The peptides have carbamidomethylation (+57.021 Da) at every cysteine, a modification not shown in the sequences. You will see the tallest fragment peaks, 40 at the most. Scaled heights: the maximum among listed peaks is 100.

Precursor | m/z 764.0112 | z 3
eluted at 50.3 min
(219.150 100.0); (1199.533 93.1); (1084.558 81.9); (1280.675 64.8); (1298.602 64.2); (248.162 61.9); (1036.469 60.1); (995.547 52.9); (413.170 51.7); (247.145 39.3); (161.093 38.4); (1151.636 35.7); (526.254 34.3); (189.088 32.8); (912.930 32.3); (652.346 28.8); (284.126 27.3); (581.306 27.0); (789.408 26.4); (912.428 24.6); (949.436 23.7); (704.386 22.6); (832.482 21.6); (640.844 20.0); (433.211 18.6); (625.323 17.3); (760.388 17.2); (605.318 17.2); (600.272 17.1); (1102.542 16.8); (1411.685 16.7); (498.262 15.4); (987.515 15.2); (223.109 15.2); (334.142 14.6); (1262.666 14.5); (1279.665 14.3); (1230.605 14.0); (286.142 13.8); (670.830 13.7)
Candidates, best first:
1) TSYDPGEEIVYSCHAGYVSR 0.99
Modified residues: only the fixed ones; Theoretical neutral mass: 2289.0008 Da; Precursor mass error: +4.8 ppm; Share of listed intensity explained: 48%; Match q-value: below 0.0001; Protein: Beta-2-glycoprotein 1 (APOH, A0A6J2FP10); Location: 39-58; Organism: Zalophus californianus; Residues the ladder does not order: T1-S2, Y3-D4, P5-E8, G16-R20
Interpreted peaks: 161.093 [a2], 189.088 [b2], 284.126 [int PGE], 334.142 [b3-H2O], 413.170 [int PGEE], 526.254 [int PGEEI], 581.306 [y5], 600.272 [y10²⁺], 625.323 [int PGEEIV], 652.346 [y6], 789.408 [y7], 912.428 [y16²⁺], 912.930 [y16²⁺ iso1], 949.436 [y8], 1036.469 [y9], 1199.533 [y10], 1298.602 [y11], 1411.685 [y12]
Probable second peptide in the scan: FVEGVYKVELDTK [z=2] - 247.145 [b2], 248.162 [y2], 433.211 [b4], 605.318 [y5], 704.386 [y6], 832.482 [y7], 995.547 [y8], 1151.636 [y10], 1279.665 [b11], 1280.675 [y11]

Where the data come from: Sample origin: Zalophus californianus. The sample: material: cerebrospinal fluid; setting: stranded animals in rehabilitation, collected post-mortem. Proteins were cut into peptides with trypsin. The spectra were recorded on Orbitrap Fusion Lumos.